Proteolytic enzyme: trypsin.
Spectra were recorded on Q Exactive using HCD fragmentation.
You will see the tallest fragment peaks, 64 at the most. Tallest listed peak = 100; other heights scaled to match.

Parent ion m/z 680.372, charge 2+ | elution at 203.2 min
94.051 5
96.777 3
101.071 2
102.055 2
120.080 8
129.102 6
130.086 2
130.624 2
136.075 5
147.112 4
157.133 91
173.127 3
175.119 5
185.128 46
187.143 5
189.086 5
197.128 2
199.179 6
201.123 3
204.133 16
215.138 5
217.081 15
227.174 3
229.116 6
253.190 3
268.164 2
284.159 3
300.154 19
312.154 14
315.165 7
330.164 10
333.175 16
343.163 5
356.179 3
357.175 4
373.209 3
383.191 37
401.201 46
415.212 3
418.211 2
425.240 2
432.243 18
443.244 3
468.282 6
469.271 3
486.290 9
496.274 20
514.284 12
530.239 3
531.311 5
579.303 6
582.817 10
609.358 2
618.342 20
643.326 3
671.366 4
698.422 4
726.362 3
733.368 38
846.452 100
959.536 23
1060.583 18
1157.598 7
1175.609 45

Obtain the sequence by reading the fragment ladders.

The precursor appears at m/z 680.372 with charge 2+; its neutral mass is 1358.729 Da.

y series from the C-terminal end, starting value H2O + H+ (19.018):
y1 147.112: +128.094 = K
y2 204.133: +57.021 = G
y3 333.175: +129.042 = E
y4 432.243: +99.068 = V
y5 531.311: +99.068 = V
y6 618.342: +87.031 = S
y7 733.368: +115.026 = D
y8 846.452: +113.084 = L/I
y9 959.536: +113.084 = L/I
y10 1060.583: +101.047 = T
y11 1175.609: +115.026 = D
From the end of the y ladder to the whole peptide (MH+): 184.13 = a gap that may be A + L/I (this step gives no order)

The b series goes from the N-terminus, and its starting value is a proton (1.007):
b2 185.128: +184.121 = a gap that may be A + L/I (this step gives no order)
b3 300.154: +115.026 = D
b4 401.201: +101.047 = T
b5 514.284: +113.083 = L/I

Combined: [184.121]DTLLDSVVEGK. These steps give only the mass of each gap. Mass does not tell L from I, so L stands for either.

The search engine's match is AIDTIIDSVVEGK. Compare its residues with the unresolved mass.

AI accounts for the 184.121 gap (calc. 184.121).
The peptide's calculated mass is 1358.729 Da.

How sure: 0.99
Fragment assignments: 102.055 is Imm-E, 129.102 is y1-18, 130.086 is y1-17, 147.112 is y1, 157.133 is a2, 185.128 is b2, 187.143 is int TI-28, 189.086 is int DT-28, 197.128 is int TI-18, 199.179 is int II-28, 201.123 is int ID-28, 204.133 is y2, 215.138 is int TI, 217.081 is int DT, 227.174 is int II, 229.116 is int ID, 300.154 is b3, 312.154 is int IDT-18, 315.165 is y3-18, 330.164 is int IDT, 333.175 is y3, 373.209 is a4, 383.191 is b4-18, 401.201 is b4, 415.212 is y4-17, 432.243 is y4, 443.244 is int IDTI, 486.290 is a5, 496.274 is b5-18, 514.284 is b5, 531.311 is y5, 579.303 is y11-18^2, 609.358 is b6-18, 618.342 is y6, 671.366 is precursor-18^2, 733.368 is y7, 846.452 is y8, 959.536 is y9, 1060.583 is y10, 1157.598 is y11-18, 1175.609 is y11